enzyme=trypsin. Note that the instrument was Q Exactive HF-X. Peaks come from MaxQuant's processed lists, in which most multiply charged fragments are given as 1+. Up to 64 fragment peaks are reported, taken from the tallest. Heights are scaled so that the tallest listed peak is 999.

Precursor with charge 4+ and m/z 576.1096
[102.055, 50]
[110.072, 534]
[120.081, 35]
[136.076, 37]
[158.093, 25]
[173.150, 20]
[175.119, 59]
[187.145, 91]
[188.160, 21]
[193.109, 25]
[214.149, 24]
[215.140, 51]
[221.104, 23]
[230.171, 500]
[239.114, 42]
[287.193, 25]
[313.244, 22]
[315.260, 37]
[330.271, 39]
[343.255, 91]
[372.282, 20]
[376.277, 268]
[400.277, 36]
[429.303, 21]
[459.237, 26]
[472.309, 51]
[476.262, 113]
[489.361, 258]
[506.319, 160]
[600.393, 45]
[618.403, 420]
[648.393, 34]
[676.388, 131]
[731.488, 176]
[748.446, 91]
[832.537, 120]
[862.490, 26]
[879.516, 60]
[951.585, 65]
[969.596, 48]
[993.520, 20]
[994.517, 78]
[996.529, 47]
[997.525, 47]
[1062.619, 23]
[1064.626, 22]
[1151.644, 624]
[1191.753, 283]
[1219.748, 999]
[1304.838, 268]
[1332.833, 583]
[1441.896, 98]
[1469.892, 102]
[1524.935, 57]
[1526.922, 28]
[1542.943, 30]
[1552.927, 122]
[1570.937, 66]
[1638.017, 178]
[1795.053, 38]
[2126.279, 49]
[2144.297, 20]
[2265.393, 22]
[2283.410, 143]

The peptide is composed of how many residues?
13 amino acid residues.

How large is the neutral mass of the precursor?
2300.409 Da = 4 × (m/z − 1.00728).

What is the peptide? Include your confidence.
[+229.1629]-LYLENK[+229.1629]IHTLELK[+229.1629]
How sure: 99%

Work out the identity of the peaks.
y1 (376.277) | y2 (489.361) | y3 (618.403) | y4 (731.488) | y5 (832.537) | y6 (969.596) | b1 (343.255) | b2 (506.319) | b4 (748.446) | b5 (862.490) | b6 (1219.748) | b7 (1332.833) | b8 (1469.892) | b9 (1570.937) | y3-H2O (600.393) | y6-H2O (951.585) | b9-H2O (1552.927) | b11-H2O (1795.053) | a1 (315.260) | a6 (1191.753) | a7 (1304.838) | a8 (1441.896) | a9 (1542.943) | int TL-CO (187.145) | int TL (215.140) | int HT-H2O (221.104) | int HT (239.114) | int NK[+229.1629] (472.309) | E immonium (102.055) | H immonium (110.072) | Y immonium (136.076) | whole tag (230.171)

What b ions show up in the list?
b1, b2, b4, b5, b6, b7, b8 and b9.

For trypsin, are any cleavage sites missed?
The peptide has 1, after K6.

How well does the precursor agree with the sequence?
Referenced to the computed m/z of 576.1092, the error is +0.7 ppm.

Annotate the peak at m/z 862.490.
Peak m/z 862.490 -> b5: the first 5 residues (LYLEN), charge 1+.